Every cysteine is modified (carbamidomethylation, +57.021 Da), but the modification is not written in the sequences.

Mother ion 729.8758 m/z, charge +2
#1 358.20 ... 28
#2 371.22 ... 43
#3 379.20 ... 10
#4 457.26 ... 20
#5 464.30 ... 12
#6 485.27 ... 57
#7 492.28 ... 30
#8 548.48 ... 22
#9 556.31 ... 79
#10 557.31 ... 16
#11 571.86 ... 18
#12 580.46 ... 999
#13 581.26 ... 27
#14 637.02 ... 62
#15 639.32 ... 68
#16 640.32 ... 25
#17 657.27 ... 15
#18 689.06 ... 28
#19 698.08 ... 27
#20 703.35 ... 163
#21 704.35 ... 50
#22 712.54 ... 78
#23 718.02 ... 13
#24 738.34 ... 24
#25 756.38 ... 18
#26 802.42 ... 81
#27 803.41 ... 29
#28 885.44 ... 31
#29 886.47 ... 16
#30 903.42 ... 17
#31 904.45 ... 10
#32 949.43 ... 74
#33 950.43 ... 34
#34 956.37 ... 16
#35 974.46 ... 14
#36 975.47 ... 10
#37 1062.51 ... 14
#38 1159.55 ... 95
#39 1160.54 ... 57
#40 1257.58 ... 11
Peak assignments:
y2+ 371.22
y3+ 485.27
y4+ 556.31
y5+ 703.35
y6+ 802.42
y7+ 949.43
y9+ 1159.55
y9++ 580.46
y10++ 637.02
b7+ 756.38
b8+ 903.42
b9+ 974.46
b4-H2O+ 379.20
b5-H2O+ 492.28
b6-H2O+ 639.32
b7-H2O+ 738.34
b8-H2O+ 885.44
y4+ isotope 557.31
y5+ isotope 704.35
y6+ isotope 803.41
b8+ isotope 904.45
y7+ isotope 950.43
b9+ isotope 975.47
y9+ isotope 1160.54
Sequence: EGLPLM[Oxidation]VFANWR[Label:13C(6)15N(4)] [99%]
PTMs: oxidation on M6 and a heavy SILAC label on R12 | Elemental formula: C61[13C]6H101N13[15N]4O17S | Theoretical neutral mass: 1457.7365 Da | Precursor error: +0.4 ppm | Backbone bonds with an ion: 8 of 11 | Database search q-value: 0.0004 | Protein: Acetyl-CoA carboxylase 1 (ACACA, Q13085) | Residues: 2036-2047 | Taxon: Homo sapiens | Measured neutral mass: 1457.737 Da | Stretches of unproven order: E1-G2, P4-L5, W11-R12

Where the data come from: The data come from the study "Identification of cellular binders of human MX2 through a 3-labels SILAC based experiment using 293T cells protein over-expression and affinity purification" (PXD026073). Origin (species): Homo sapiens. Sample conditions: strain: 293T; material: cell lysate; extract: streptavidin affinity purification. The digest was prepared with trypsin. Note that the instrument was LTQ Orbitrap Velos. MS2 resolution: low (0.5 m/z tolerance).